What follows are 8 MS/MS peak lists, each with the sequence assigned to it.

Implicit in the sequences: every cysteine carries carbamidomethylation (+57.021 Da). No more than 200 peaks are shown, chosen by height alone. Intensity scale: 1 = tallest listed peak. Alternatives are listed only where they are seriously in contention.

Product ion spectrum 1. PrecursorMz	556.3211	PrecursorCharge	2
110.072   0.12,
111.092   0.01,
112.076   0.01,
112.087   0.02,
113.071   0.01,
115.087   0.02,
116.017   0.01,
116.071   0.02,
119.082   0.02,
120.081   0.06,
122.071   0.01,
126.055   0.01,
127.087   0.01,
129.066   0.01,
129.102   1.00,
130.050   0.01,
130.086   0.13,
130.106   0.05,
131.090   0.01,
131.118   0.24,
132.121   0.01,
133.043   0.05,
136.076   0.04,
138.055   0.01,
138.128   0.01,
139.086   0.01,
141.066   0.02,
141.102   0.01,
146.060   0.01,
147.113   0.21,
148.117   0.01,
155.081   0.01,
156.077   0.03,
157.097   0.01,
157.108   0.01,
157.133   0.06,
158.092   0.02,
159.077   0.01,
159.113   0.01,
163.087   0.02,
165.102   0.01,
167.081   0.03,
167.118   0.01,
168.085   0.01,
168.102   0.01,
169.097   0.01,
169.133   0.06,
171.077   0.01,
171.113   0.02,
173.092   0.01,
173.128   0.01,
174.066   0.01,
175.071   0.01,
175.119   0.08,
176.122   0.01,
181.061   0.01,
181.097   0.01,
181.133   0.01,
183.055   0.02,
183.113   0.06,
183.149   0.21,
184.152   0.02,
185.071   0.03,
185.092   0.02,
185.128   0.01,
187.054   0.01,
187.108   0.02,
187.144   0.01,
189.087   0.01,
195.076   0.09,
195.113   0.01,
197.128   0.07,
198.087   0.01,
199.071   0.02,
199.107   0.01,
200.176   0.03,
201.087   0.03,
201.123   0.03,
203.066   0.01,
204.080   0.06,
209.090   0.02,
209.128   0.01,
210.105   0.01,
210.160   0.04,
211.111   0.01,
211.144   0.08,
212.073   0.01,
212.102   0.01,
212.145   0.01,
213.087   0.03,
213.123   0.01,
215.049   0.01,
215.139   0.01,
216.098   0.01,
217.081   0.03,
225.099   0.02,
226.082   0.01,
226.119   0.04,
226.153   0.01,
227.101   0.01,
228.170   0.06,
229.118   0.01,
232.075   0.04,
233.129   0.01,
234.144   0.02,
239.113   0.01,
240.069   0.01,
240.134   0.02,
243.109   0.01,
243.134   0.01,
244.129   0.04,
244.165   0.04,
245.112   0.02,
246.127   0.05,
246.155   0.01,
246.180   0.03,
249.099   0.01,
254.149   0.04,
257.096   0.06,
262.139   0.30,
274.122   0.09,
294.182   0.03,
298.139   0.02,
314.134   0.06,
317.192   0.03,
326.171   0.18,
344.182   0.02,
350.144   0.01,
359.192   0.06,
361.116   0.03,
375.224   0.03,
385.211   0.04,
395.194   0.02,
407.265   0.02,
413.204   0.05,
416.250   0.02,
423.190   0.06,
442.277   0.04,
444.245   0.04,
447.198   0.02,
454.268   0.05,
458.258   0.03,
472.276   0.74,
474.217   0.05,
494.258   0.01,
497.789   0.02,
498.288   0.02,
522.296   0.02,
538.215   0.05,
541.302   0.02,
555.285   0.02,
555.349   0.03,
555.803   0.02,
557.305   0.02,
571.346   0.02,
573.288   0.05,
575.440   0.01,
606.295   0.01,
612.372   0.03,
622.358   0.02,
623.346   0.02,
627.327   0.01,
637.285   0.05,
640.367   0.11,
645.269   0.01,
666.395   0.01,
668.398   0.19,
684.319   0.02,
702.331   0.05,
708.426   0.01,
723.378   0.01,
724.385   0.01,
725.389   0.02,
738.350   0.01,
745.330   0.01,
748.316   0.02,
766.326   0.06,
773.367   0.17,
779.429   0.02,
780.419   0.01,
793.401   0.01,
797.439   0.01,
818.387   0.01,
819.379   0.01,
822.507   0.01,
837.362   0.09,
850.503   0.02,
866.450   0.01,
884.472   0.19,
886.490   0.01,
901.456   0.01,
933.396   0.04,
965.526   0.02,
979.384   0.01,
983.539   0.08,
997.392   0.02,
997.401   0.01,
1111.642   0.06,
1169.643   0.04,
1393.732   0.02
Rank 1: KVSEPVPIDK [confident]
Molecular formula: C50H86N12O16; Explained intensity: 50%; Cleavages seen: 9 of 9
Fragment matches:
129.102: y1-H2O
130.086: y1-NH3
130.106: y1-H2O M+1
131.090: y1-NH3 M+1
147.113: y1
148.117: y1 M+1
200.176: a2
210.160: b2-H2O
211.144: b2-NH3
212.145: b2-NH3 M+1
228.170: b2
244.129: y2-H2O
245.112: y2-NH3
262.139: y2
294.182: internal-PVP
314.134: internal-SEP
326.171: internal-EPV
375.224: y3
407.265: internal-PVPI
413.204: internal-VSEP
416.250: a4
444.245: b4
454.268: y4-H2O
472.276: y4
522.296: internal-PVPID
541.302: b5
571.346: y5
612.372: a6
622.358: b6-H2O
623.346: b6-NH3
640.367: b6
668.398: y6
779.429: y7-H2O
780.419: y7-NH3
797.439: y7
822.507: a8
850.503: b8
884.472: y8
965.526: b9
983.539: y9
1111.642: p

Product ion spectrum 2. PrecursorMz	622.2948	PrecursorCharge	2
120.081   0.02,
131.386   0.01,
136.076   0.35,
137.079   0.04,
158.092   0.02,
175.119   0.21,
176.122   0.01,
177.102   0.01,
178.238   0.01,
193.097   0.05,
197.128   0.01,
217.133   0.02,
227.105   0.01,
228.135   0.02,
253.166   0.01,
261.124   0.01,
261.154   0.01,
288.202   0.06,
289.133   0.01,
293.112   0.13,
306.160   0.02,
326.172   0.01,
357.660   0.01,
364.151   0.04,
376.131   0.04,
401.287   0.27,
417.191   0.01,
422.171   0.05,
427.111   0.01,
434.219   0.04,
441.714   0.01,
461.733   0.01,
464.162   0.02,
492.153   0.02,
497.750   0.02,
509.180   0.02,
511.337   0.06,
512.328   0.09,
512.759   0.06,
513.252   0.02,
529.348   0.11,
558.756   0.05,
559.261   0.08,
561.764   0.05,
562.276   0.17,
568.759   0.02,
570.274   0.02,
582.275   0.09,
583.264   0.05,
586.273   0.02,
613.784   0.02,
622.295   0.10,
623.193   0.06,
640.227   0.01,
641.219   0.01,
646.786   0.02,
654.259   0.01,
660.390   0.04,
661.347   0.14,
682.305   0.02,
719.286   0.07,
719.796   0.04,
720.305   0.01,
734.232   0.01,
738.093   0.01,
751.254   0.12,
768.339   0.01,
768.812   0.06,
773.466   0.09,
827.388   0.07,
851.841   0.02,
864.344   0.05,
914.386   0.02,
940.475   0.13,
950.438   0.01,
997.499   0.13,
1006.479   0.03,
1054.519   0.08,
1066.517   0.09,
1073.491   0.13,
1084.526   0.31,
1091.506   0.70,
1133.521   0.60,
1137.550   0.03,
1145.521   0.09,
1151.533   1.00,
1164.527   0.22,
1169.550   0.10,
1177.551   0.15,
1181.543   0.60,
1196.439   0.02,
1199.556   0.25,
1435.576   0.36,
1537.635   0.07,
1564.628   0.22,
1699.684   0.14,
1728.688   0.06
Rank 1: MSSDYMQLLR [fairly confident]
Molecular formula: C52H86N14O17S2; Explained intensity: 15%; Cleavages seen: 6 of 9
Fragment matches:
136.076: immonium Y
137.079: immonium Y M+1
158.092: y1-NH3
175.119: y1
176.122: y1 M+1
288.202: y2
401.287: y3
511.337: y4-H2O
512.328: y4-NH3
513.252: y8(2+)
529.348: y4
613.784: p-NH3(2+)
622.295: p(2+)
660.390: y5

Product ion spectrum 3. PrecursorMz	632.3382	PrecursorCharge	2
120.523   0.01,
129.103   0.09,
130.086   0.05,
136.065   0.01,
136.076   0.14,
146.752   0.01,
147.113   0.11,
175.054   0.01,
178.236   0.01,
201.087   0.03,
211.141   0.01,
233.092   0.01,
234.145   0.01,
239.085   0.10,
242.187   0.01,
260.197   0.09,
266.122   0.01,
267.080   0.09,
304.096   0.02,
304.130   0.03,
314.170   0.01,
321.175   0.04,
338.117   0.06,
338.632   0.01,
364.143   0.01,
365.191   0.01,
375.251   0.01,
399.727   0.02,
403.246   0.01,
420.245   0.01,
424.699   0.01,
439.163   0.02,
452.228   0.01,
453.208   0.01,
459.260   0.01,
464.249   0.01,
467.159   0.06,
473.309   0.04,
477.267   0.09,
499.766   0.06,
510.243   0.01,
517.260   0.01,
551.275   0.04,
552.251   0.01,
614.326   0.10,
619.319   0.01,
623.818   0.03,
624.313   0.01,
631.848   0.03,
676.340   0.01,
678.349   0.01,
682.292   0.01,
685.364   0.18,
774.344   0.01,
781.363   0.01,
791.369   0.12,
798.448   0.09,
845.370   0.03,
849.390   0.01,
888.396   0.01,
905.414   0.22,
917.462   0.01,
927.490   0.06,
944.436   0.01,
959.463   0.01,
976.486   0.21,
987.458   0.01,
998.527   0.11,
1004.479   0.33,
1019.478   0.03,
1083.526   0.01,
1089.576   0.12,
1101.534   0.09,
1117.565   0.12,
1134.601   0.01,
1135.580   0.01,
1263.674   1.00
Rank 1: RFVSEGDGGVIK [confident]
Molecular formula: C55H90N16O18; Explained intensity: 59%; Cleavages seen: 8 of 11
Fragment matches:
129.103: y1-H2O
130.086: y1-NH3
147.113: y1
242.187: y2-H2O
260.197: y2
375.251: a3
403.246: b3
424.699: b8(2+)
453.208: b9(2+)
473.309: y5
619.319: b5
676.340: b6
774.344: b7-NH3
791.369: b7
905.414: b9
976.486: a10
987.458: b10-NH3
1004.479: b10
1089.576: a11
1117.565: b11
1263.674: p

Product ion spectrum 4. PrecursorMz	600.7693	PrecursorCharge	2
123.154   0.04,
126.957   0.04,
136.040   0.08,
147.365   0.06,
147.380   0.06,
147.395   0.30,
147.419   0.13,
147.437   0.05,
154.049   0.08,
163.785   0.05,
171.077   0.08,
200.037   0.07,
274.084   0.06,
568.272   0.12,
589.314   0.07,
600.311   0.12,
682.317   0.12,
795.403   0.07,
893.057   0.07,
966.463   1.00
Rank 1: SM[+15.9949]GNLNETYR [fairly confident]
Molecular formula: C48H77N15O19S; Explained intensity: 55%; Cleavages seen: 4 of 9
Fragment matches:
171.077: b2-CH4SO
274.084: b3-H2O
568.272: y4
682.317: y5
795.403: y6
966.463: y8

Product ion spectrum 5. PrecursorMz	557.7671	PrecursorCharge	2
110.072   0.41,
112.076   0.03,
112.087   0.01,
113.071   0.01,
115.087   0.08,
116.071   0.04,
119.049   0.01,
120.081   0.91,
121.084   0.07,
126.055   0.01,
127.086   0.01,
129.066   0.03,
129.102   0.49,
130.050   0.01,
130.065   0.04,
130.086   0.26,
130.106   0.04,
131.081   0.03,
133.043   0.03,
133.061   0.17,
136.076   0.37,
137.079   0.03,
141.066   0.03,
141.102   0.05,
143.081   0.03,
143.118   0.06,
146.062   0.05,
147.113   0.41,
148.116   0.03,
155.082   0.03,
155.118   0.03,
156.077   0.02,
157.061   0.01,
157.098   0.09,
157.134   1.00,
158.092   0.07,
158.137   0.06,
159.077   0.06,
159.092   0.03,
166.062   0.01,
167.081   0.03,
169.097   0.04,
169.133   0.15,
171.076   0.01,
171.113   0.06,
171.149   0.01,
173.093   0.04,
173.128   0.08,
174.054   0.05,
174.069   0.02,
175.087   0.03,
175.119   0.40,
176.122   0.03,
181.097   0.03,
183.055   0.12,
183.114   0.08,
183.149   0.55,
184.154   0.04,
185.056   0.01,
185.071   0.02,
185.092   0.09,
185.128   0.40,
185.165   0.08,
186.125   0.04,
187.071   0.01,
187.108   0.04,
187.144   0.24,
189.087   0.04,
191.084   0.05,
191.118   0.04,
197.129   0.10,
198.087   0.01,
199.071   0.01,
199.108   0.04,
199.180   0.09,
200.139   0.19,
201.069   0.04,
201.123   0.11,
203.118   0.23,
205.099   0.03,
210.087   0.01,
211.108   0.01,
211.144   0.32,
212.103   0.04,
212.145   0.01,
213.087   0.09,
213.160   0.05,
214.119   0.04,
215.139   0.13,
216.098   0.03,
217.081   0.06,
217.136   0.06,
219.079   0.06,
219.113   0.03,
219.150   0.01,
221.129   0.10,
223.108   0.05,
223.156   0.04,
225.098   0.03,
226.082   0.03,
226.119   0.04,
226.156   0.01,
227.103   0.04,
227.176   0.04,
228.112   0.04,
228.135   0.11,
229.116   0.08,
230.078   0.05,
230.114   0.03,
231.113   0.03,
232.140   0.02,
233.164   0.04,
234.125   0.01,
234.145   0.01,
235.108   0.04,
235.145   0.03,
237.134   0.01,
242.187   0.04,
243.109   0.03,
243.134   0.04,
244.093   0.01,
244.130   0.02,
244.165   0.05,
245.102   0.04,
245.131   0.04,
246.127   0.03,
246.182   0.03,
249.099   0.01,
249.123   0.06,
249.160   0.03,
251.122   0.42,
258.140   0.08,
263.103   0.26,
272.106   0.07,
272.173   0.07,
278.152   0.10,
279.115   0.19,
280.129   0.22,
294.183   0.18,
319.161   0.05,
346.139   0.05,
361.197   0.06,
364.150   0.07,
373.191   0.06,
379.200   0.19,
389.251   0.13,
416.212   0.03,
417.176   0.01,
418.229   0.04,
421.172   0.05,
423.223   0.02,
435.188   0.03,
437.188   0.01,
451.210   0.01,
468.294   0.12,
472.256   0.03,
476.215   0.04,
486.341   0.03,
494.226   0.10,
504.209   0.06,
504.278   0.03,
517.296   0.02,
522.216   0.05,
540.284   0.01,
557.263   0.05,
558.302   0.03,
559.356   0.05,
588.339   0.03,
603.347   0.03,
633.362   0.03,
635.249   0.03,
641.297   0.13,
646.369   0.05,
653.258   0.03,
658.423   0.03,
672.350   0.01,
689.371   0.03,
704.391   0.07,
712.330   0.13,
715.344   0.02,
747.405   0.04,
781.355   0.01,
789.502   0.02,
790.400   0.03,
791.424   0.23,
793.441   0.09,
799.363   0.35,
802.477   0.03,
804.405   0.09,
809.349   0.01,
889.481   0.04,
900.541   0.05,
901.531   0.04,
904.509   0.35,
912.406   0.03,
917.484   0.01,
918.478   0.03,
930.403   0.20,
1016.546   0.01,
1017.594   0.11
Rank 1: ALMSAFDTMK [confident]
Molecular formula: C48H79N11O15S2; Explained intensity: 31%; Cleavages seen: 8 of 9
Fragment matches:
120.081: immonium F
121.084: immonium F M+1
129.102: y1-H2O
130.086: y1-NH3
147.113: y1
148.116: y1 M+1
157.134: a2
158.137: a2 M+1
185.128: b2
278.152: y2
346.139: internal-FDT-H2O
364.150: internal-FDT
379.200: y3
421.172: internal-SAFD
435.188: internal-AFDT
476.215: y4-H2O
494.226: y4
641.297: y5
712.330: y6
781.355: y7-H2O
799.363: y7
930.403: y8

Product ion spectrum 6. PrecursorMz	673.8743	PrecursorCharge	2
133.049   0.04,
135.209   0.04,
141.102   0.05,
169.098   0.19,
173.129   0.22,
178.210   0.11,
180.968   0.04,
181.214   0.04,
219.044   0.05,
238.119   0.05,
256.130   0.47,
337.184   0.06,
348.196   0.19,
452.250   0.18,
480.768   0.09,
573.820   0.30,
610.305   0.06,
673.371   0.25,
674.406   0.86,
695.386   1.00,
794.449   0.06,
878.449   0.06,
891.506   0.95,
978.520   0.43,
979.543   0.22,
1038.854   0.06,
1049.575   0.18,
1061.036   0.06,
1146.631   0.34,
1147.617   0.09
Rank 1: TVPASPVPASPAPR [fairly confident]
Molecular formula: C60H99N17O18; Explained intensity: 64%; Cleavages seen: 5 of 13
Fragment matches:
141.102: internal-PA-CO
169.098: internal-PA
173.129: a2
238.119: internal-PAS-H2O
256.130: internal-PAS
348.196: y7(2+)
452.250: internal-PASPV
480.768: y10-H2O(2+)
573.820: y12(2+)
695.386: y7
794.449: y8
891.506: y9
1049.575: y11
1146.631: y12

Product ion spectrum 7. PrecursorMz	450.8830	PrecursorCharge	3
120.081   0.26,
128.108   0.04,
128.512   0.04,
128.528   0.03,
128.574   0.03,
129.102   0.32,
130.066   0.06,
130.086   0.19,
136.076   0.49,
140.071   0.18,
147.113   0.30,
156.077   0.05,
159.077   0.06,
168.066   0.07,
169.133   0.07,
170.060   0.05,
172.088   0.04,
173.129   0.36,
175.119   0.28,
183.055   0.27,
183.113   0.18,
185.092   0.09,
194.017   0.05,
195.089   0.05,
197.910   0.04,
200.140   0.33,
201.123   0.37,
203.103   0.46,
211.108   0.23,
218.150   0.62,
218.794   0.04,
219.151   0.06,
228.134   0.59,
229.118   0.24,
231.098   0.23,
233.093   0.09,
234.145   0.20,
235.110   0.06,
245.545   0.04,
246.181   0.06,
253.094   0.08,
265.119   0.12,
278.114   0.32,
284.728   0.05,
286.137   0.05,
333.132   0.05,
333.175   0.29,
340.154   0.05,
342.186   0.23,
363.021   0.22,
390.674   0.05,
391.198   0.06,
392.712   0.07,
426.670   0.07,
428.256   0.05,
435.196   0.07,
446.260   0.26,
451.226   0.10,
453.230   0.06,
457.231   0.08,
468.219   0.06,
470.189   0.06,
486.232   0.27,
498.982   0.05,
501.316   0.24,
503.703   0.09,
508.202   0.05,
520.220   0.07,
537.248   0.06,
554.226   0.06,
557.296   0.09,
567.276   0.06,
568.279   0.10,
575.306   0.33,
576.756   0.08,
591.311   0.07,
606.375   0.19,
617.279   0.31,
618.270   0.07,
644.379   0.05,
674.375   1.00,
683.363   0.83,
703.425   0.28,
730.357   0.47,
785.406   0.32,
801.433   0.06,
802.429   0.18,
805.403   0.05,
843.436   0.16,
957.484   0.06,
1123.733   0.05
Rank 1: TEYNILMHDSK [confident]
Molecular formula: C58H91N15O20S; Explained intensity: 22%; Cleavages seen: 7 of 10
Fragment matches:
129.102: y1-H2O
130.086: y1-NH3
136.076: immonium Y
147.113: y1
203.103: a2
231.098: b2
234.145: y2
391.198: internal-YNI
468.219: y4-H2O
486.232: y4
508.202: b4
730.357: y6
843.436: y7
957.484: y8

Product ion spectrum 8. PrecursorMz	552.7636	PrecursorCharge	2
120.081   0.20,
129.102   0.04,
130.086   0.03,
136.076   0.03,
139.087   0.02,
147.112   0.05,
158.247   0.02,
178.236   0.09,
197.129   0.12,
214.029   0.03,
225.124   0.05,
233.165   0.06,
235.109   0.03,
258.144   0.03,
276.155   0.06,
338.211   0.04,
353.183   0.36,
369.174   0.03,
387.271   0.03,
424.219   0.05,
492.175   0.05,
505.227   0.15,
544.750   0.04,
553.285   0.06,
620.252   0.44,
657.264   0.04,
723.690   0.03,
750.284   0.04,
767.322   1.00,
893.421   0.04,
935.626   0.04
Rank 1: [-17.0265]-QIIFDNDEK [confident]
Molecular formula: C49H73N11O18; Explained intensity: 69%; Cleavages seen: 6 of 8
Fragment matches:
120.081: immonium F
129.102: y1-H2O
130.086: y1-NH3
147.112: y1
197.129: a2
225.124: b2
258.144: y2-H2O
276.155: y2
338.211: b3
492.175: internal-FDND
505.227: y4
620.252: y5
750.284: y6-NH3
767.322: y6

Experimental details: The study's record names Spodoptera frugiperda and Trichoplusia ni. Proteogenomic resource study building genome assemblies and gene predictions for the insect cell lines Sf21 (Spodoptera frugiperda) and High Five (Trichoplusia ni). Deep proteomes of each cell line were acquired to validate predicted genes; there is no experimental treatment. The protein sample was treated with trypsin for digestion. Charge deconvolution was applied to those fragments whose charge was readable.